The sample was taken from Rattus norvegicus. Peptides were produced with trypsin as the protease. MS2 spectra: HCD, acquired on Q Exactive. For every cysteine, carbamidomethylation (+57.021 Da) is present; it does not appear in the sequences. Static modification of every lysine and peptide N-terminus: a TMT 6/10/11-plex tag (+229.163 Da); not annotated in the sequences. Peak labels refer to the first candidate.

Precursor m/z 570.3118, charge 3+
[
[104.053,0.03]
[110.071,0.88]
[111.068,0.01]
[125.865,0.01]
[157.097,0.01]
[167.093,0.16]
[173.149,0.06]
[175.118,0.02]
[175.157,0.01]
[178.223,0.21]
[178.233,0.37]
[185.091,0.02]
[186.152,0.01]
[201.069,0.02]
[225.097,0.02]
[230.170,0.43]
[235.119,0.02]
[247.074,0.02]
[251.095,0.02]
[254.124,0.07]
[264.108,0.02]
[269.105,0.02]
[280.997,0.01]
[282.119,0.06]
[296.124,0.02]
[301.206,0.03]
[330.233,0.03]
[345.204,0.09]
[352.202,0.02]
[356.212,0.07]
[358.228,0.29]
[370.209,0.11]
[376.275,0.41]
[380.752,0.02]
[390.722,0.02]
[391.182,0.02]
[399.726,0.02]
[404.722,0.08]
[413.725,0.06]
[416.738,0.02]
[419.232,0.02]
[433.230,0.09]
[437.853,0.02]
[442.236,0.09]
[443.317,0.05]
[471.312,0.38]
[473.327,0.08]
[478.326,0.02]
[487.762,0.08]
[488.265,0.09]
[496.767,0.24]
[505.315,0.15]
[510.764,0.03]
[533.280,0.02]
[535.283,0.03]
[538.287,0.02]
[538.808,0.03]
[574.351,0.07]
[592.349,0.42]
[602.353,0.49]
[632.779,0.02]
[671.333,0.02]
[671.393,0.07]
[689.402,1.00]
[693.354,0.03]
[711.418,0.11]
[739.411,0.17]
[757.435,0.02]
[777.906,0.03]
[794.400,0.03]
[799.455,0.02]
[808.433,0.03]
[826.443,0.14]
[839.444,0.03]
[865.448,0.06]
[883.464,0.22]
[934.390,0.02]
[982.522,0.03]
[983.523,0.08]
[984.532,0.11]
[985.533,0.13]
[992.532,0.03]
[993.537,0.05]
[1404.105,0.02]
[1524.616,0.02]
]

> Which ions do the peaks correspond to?
y1 +K 376.275, y2 +E 505.315, y3 +S 592.349, y4 +P 689.402, y4²⁺ 345.204, b1 +Q 358.228, b2 +L 471.312, b3 +M 602.353, b4 +H 739.411, b4²⁺ 370.209, b5 +S 826.443, b5²⁺ 413.725, b6 +G 883.464, b6²⁺ 442.236, b7²⁺ +H 510.764, y4-H2O 671.393, b5-H2O 808.433, b5-H2O²⁺ 404.722, b6-H2O 865.448, b6-H2O²⁺ 433.230, a1 330.233, a2 443.317, a4 711.418, int. PS-CO 157.097, int. PS 185.091, int. HS 225.097, int. HP 235.119, int. HSG-H2O 264.108, int. MH 269.105, int. HSG 282.119, imm. M 104.053, imm. H 110.071, tag ion 230.170

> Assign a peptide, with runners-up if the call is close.
QLMHSGHPSEK [99%]

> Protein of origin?
Spectrin beta chain (Sptbn1, A6JQC5), residues 914 to 924.